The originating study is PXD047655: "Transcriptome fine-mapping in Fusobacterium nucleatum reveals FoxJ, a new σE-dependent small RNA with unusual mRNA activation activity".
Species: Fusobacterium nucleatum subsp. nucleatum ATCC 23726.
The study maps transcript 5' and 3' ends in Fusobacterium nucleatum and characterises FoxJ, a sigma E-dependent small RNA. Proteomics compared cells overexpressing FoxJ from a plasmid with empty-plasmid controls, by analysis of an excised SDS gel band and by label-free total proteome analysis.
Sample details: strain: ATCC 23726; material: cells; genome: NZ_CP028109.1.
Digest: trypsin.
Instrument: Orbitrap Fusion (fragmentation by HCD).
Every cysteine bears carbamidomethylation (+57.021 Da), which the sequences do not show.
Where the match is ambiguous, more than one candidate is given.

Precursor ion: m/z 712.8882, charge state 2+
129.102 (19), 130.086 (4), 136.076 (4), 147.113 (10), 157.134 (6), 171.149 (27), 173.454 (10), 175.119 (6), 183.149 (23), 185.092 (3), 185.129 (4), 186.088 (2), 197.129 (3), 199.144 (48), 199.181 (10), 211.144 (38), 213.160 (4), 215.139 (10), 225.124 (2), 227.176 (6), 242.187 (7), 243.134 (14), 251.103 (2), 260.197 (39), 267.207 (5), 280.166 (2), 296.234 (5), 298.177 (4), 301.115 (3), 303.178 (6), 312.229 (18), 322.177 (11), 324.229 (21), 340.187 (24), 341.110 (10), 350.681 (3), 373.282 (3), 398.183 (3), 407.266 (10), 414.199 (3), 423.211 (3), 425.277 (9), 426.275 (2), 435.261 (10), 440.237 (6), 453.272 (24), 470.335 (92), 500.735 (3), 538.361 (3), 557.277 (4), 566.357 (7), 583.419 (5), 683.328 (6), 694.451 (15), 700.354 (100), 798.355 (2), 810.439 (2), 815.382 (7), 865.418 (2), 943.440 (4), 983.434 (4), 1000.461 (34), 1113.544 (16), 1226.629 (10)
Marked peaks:
175.119 y1
303.178 y2
440.237 y3
700.354 y5
815.382 y6
943.440 y7
1000.461 y8
500.735 y8^2+
1113.544 y9
557.277 y9^2+
1226.629 y10
199.144 b2
312.229 b3
423.211 y3-NH3
683.328 y5-NH3
798.355 y6-NH3
983.434 y8-NH3
171.149 a2
301.115 internal GQD
398.183 internal PYH
414.199 internal LGQD
136.076 imm Y
Assignment: VVLLGQDPYHQR (confidence 99%)
Modifications: none
Precursor error: +3.3 ppm
Explained intensity: 39%
Bonds covered: 9 of 11
Stretches of unproven order: P8-Y9